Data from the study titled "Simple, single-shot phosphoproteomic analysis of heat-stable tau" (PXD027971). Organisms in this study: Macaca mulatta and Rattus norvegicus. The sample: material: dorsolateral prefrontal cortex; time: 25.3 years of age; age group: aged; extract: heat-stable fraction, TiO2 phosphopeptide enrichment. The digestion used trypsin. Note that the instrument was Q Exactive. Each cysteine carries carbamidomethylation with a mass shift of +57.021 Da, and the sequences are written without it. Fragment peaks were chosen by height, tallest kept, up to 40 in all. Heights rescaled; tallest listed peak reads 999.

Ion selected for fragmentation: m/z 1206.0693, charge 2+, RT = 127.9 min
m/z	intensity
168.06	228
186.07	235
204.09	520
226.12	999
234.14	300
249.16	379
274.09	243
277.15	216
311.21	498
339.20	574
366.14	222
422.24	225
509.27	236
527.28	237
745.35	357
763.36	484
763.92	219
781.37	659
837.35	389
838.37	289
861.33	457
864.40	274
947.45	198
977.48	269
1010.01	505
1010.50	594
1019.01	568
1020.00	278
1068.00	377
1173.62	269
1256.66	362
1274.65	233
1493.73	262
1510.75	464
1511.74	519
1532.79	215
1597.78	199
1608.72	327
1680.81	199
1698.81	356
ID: YLPGAITSPGEHILTPES[Phospho]SFSK
Conf.: 0.35
Runners-up: YLPGAITSPGEHILTPESS[Phospho]FSK (prob. 0.25); YLPGAITSPGEHILT[Phospho]PESSFSK (prob. 0.25)
Too few site-determining ions to place the modification firmly.
Precursor neutral mass: 2410.124 Da
Ions assigned (top candidate): 234.14 y2 | 861.33 y7 | 1608.72 y14 | 1068.00 y20^2 | 277.15 b2 | 763.36 y7-H3PO4 | 864.40 y8-H3PO4 | 977.48 y9-H3PO4 | 1510.75 y14-H3PO4 | 1597.78 y15-H3PO4 | 1698.81 y16-H3PO4 | 1019.01 y20-H3PO4^2 | 1532.79 b15-H2O | 249.16 a2 | 226.12 int. PGA | 339.20 int. LPGA | 527.28 int. PGAITS | 1511.74 y14-H3PO4 M+1